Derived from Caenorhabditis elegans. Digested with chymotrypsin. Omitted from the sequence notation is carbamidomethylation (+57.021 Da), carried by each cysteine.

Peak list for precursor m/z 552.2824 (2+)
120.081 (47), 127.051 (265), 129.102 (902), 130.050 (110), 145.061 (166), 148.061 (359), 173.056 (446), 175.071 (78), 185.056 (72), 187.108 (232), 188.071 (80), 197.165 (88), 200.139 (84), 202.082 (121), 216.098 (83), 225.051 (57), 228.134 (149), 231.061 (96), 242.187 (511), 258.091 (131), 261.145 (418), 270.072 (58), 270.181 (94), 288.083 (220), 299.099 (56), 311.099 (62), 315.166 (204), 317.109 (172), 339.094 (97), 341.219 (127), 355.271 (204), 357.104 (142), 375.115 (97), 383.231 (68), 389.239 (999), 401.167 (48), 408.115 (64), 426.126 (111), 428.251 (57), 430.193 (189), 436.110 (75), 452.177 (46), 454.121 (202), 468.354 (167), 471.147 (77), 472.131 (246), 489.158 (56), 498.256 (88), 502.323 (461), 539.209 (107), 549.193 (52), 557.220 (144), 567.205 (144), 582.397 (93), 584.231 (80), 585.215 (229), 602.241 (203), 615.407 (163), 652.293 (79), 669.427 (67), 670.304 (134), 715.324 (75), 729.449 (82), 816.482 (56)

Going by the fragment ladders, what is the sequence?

Since the precursor at m/z 552.2824 has charge 2+, its neutral mass is 1102.550 Da.

From the C-terminus, the y series, with water plus one proton (19.018) as its origin:
y1 148.061: +129.043 = E
y2 261.145: +113.084 = L/I
y3 389.239: +128.094 = K
y4 502.323: +113.084 = L/I
y5 615.407: +113.084 = L/I
y6 729.449: +114.042 = N
y7 816.482: +87.033 = S
Gap from the last y ion to MH+: 287.08 = an unresolved gap

b ions, from the N-terminus, starting at a proton (1.007):
b2 173.056: +172.049 = a gap, perhaps D + G
b3 288.083: +115.027 = D
b4 375.115: +87.032 = S
b5 489.158: +114.043 = N
b6 602.241: +113.083 = L/I
b7 715.324: +113.083 = L/I
From the last b ion to the whole peptide (MH+ - H2O): 370.22 = an unresolved gap

Together the steps give <gap 172.049>DSNLLKLE, with each open stretch written as its mass. Read L as L or I.

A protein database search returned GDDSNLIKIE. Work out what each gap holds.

- GD: calculated 172.048, observed 172.049
Total: 1102.551 Da calculated, 1102.550 Da from the precursor.

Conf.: 0.99
Peak labels:
ion	m/z
y1 +E	148.061
y2 +I	261.145
y3 +K	389.239
y4 +I	502.323
y5 +L	615.407
y6 +N	729.449
y7 +S	816.482
b2 +GD	173.056
b3 +D	288.083
b4 +S	375.115
b5 +N	489.158
b6 +L	602.241
b7 +I	715.324
y1-H2O	130.050
b3-H2O	270.072
b4-H2O	357.104
b5-H2O	471.147
b5-NH3	472.131
b6-H2O	584.231
b6-NH3	585.215
a2	145.061
int. NL-CO	200.139
int. SN	202.082
int. NL	228.134
int. DD	231.061
int. IK	242.187
int. DSN-H2O	299.099
int. SNL	315.166
int. DSN	317.109
int. NLI	341.219
int. LIK	355.271
int. SNLI	428.251
int. DSNL	430.193
int. LIKI	468.354